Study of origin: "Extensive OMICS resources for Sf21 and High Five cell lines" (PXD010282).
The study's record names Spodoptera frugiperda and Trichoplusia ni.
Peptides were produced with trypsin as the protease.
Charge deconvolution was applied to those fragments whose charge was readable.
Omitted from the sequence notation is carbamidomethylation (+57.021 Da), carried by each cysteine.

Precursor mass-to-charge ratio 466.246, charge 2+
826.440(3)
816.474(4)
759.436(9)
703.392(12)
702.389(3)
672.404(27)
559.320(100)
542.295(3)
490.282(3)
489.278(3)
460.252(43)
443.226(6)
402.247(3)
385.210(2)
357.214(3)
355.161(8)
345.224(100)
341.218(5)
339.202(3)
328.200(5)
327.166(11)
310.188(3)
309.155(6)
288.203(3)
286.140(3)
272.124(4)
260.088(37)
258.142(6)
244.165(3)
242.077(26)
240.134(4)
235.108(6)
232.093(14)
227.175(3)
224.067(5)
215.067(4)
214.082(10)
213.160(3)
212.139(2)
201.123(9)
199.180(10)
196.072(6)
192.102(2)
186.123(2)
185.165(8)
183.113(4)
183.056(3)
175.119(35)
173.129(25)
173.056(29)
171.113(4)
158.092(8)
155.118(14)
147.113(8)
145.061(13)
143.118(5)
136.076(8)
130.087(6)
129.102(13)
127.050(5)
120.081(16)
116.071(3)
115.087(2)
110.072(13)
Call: DGSIVDGIR [confident]
Modified residues: none | Monoisotopic mass: 930.4771 Da | Explained intensity: 71% | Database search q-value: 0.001 | Residues the ladder does not order: D1-G2
Peak annotations:
- 143.118: internal GI-CO
- 145.061: a2+
- 158.092: y1-NH3+
- 171.113: internal GI
- 173.056: b2+
- 173.129: internal SI-CO
- 175.119: y1+
- 183.113: internal SI-H2O
- 185.165: internal IV-CO
- 201.123: internal SI
- 213.160: internal IV
- 232.093: a3+
- 242.077: b3-H2O+
- 260.088: b3+
- 272.124: internal VDG
- 286.140: internal DGI
- 288.203: y2+
- 328.200: y3-NH3+
- 345.224: y3+
- 355.161: b4-H2O+
- 357.214: internal GSIV
- 385.210: internal IVDG
- 443.226: y4-NH3+
- 460.252: y4+
- 542.295: y5-NH3+
- 559.320: y5+
- 672.404: y6+
- 759.436: y7+